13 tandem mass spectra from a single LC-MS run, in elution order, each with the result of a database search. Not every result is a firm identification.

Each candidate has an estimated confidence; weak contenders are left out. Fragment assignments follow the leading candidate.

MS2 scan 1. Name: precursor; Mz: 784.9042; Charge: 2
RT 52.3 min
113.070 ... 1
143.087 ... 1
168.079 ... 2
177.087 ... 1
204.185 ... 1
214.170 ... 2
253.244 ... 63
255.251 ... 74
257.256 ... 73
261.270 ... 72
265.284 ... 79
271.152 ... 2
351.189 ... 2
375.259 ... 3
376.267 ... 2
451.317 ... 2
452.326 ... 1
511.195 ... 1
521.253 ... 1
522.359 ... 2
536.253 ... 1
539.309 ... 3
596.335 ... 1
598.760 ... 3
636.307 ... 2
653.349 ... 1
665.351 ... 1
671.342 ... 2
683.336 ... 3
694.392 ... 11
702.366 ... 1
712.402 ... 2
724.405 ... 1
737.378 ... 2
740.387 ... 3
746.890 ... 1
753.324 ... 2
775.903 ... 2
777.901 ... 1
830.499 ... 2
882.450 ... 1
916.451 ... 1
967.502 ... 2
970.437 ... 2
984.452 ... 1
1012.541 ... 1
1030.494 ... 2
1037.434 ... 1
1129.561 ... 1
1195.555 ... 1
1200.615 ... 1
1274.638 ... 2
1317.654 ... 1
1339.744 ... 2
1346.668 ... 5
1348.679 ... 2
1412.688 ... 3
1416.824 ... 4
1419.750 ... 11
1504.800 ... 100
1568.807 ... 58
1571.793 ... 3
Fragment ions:
451.317 → y1
522.359 → y2
539.309 → b2
596.335 → b3
653.349 → b4
665.351 → y3-NH3
740.387 → b5
775.903 → parent-H2O^2+
916.451 → y5
1030.494 → y7
1129.561 → y8-CH4SO
1568.807 → parent
Interpretation: [+304.2071]-AYGGSM[+15.9949]C[+57.0215]AK[+304.2071]
How sure: 0.90

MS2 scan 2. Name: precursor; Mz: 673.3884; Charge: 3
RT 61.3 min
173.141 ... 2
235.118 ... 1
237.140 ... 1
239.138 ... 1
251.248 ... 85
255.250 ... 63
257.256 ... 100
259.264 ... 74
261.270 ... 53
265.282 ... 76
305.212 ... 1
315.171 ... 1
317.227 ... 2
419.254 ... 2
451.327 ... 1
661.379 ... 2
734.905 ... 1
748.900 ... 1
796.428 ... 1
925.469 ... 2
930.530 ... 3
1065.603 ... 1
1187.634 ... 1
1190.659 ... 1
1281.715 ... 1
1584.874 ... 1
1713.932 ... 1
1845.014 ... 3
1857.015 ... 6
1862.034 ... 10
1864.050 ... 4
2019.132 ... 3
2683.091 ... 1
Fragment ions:
305.212 → intact tag
419.254 → b1
661.379 → b3
734.905 → y7-H2O^2+
748.900 → b7^2+
796.428 → y4
925.469 → y5
Interpretation: [+304.2071]-NIEK[+304.2071]EC[+57.0215]NAK[+304.2071]
How sure: 0.90

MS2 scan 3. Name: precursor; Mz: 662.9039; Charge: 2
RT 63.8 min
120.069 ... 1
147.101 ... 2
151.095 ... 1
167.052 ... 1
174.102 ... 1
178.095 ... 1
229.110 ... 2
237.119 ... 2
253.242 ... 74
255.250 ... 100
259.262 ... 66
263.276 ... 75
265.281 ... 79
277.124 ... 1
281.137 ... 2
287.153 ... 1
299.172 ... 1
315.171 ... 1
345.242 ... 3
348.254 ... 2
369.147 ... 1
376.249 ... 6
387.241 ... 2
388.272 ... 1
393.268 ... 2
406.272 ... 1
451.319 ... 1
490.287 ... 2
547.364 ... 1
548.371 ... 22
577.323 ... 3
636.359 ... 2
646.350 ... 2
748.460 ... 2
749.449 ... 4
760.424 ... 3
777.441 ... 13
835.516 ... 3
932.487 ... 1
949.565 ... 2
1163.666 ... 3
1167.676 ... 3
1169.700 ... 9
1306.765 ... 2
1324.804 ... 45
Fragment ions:
348.254 → a1
376.249 → b1
451.319 → y1
490.287 → b2
548.371 → y2
577.323 → b3
646.350 → b4-H2O
749.449 → a5
760.424 → b5-NH3
777.441 → b5
835.516 → y5
949.565 → y6
1324.804 → parent
Interpretation: [+304.2071]-ANSSLPK[+304.2071]
How sure: 0.90

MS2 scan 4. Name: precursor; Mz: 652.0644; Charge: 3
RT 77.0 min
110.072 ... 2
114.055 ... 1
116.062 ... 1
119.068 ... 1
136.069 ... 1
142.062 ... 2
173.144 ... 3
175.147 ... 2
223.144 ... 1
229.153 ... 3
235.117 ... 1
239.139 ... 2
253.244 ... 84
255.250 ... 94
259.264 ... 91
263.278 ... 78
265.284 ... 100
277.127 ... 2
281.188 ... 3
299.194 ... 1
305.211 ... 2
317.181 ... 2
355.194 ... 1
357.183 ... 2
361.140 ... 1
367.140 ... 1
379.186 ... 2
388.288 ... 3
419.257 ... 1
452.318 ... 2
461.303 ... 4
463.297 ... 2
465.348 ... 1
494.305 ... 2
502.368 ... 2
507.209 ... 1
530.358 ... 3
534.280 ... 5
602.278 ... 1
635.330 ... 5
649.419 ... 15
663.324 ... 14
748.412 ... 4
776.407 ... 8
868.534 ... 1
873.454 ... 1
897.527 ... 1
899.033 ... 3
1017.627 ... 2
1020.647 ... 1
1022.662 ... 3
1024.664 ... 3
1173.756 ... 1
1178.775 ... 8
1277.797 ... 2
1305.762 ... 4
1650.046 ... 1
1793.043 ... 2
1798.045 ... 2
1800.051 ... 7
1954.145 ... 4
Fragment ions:
305.211 → intact tag
419.257 → b1
534.280 → b2
635.330 → a3
649.419 → y3
663.324 → b3
748.412 → a4
776.407 → b4
873.454 → b5
1178.775 → y5
1305.762 → b6
Interpretation: [+304.2071]-NDEIPK[+304.2071]PTK[+304.2071]
How sure: 0.90

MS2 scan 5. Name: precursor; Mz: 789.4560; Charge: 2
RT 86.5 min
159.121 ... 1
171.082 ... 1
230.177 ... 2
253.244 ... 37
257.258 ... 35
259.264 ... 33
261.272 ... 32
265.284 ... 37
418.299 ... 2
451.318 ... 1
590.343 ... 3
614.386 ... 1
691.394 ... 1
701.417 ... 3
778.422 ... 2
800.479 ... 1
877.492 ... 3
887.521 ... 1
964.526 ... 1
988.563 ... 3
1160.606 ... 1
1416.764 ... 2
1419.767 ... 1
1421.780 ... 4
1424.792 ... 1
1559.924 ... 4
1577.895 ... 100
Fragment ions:
418.299 → b1
451.318 → y1
590.343 → b3
614.386 → y2
691.394 → b4
701.417 → y3
778.422 → b5
800.479 → y4
877.492 → b6
887.521 → y5
964.526 → b7
988.563 → y6
1160.606 → y8
1577.895 → parent
Interpretation: [+304.2071]-IGDTSVSYK[+304.2071]
How sure: 0.90

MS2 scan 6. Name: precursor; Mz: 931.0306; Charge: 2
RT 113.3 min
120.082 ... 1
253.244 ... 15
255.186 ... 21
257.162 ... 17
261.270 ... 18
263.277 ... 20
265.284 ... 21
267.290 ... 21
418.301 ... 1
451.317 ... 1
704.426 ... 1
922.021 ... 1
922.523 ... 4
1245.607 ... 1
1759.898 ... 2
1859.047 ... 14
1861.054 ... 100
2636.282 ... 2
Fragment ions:
120.082 → imm. F
418.301 → b1
451.317 → y1
704.426 → b4
922.021 → parent-H2O^2+
922.523 → parent-NH3^2+
1861.054 → parent
Interpretation: [+304.2071]-LTNASFTEIEK[+304.2071]
How sure: 0.90

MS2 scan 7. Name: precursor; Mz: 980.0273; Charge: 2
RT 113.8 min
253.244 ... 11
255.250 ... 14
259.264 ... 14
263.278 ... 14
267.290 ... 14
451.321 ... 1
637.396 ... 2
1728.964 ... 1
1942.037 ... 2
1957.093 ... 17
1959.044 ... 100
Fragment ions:
451.321 → y1
637.396 → y2
1959.044 → parent
Interpretation: [+304.2071]-ALESGDMNTVWK[+304.2071]
How sure: 0.60

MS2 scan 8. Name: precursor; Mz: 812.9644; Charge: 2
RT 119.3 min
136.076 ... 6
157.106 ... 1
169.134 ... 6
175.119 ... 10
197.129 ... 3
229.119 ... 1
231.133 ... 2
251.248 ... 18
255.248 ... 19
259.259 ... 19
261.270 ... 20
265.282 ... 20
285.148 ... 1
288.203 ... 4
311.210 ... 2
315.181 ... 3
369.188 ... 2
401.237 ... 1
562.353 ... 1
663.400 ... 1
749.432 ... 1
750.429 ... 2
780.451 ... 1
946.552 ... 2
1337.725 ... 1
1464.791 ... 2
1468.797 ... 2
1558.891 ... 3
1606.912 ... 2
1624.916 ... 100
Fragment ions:
136.076 → imm. Y
175.119 → y1
288.203 → y2
562.353 → b3
663.400 → b4
750.429 → b5
946.552 → b7
1337.725 → b10
1624.916 → parent
Interpretation: [+304.2071]-SGLTSPVYIDLR
How sure: 0.90

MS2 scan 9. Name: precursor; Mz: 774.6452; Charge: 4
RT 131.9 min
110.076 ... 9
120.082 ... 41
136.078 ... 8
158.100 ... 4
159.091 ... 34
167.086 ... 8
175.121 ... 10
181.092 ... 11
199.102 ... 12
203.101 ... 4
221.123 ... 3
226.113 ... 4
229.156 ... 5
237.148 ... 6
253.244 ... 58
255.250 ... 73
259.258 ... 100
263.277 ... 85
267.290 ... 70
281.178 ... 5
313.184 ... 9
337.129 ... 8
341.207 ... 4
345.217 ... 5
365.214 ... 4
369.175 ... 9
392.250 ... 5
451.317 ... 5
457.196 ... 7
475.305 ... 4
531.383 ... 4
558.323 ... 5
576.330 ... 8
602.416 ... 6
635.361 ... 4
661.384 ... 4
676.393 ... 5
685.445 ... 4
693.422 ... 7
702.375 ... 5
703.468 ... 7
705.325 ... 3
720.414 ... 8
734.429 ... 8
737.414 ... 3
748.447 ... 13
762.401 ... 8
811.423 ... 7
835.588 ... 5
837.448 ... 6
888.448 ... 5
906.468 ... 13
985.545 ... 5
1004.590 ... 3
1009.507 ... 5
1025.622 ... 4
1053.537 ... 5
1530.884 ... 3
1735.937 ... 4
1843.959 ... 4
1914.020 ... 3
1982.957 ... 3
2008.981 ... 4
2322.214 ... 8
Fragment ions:
120.082 → imm. F
159.091 → imm. W
392.250 → b1
451.317 → y1
558.323 → b3-H2O
576.330 → b3
676.393 → y3-NH3
693.422 → y3
762.401 → b4
888.448 → b6-H2O
906.468 → b6
1053.537 → b7
Interpretation: [+304.2071]-SPSWSGFVDTTPTEEFTTQNQK[+304.2071]
How sure: 0.90

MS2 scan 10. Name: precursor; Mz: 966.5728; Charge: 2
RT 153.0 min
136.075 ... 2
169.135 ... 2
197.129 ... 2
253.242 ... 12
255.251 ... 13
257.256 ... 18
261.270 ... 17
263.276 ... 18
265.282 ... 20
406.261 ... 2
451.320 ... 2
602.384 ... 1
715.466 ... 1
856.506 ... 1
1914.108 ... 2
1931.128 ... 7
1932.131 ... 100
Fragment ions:
136.075 → imm. Y
406.261 → b1
451.320 → y1
602.384 → b3
715.466 → b4
856.506 → y4
1932.131 → parent
Interpretation: [+304.2071]-TPVLFDVYEIK[+304.2071]
How sure: 0.90

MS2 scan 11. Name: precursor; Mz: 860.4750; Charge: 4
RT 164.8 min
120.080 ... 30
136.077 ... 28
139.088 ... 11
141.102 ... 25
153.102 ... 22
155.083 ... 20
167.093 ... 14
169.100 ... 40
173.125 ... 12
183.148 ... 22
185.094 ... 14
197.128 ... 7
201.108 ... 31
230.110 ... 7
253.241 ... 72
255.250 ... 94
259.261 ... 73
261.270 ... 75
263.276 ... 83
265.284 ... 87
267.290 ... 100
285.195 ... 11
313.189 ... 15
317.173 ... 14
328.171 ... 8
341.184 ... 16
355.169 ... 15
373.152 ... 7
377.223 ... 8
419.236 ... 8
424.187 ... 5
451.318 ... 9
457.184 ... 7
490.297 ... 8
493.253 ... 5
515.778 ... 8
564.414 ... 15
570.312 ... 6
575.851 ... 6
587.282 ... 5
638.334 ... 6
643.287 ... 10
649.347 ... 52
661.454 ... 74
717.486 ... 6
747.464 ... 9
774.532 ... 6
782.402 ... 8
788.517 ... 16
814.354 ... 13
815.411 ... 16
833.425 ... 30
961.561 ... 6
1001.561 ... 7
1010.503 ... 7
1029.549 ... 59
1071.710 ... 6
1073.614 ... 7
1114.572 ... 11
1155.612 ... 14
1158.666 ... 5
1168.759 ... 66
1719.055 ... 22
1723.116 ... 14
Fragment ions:
451.318 → y1
564.414 → y2
649.347 → b4
661.454 → y3
774.532 → y4
815.411 → b6-H2O
833.425 → b6
1001.561 → a8
1029.549 → b8
1071.710 → y7
1168.759 → y8
Interpretation: [+304.2071]-DSAAPSPVPAADSLSGDPMVTPPISLPLK[+304.2071]
How sure: 0.90

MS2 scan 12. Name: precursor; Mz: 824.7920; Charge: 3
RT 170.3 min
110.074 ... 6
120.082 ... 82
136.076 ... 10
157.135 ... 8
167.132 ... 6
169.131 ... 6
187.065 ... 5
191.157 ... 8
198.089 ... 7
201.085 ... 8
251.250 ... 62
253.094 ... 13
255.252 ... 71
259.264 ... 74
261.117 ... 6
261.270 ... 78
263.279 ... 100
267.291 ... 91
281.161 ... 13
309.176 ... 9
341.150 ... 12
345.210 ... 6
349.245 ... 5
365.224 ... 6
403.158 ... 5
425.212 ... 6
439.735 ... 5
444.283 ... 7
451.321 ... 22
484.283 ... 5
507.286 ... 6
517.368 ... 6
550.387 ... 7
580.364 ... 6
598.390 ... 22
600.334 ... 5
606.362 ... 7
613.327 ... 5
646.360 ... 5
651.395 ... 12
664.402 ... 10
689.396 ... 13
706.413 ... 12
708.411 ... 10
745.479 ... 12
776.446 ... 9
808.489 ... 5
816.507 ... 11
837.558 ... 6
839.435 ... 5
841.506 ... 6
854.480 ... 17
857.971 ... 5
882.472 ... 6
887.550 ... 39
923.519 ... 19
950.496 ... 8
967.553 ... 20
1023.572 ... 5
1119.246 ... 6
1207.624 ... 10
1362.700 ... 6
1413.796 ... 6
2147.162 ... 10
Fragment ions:
136.076 → imm. Y
451.321 → y1
517.368 → b2
550.387 → y2
745.479 → b4
816.507 → b5
882.472 → y5
887.550 → b6
Interpretation: [+304.2071]-LVLDAALALQDYGC[+57.0215]DVK[+304.2071]
How sure: 0.90

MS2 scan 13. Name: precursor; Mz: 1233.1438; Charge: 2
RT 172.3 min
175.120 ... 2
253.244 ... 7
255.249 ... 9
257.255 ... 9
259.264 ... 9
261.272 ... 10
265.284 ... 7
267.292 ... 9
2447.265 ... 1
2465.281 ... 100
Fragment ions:
175.120 → y1
2465.281 → parent
Interpretation: [+304.2071]-ESTITLQQAEYEFLSFVR
How sure: 0.60

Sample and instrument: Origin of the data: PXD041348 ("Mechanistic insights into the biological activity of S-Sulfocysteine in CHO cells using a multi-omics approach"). Species sampled: Cricetulus griseus. Proteolytic enzyme: trypsin. The experiment used timsTOF Pro as its mass spectrometer.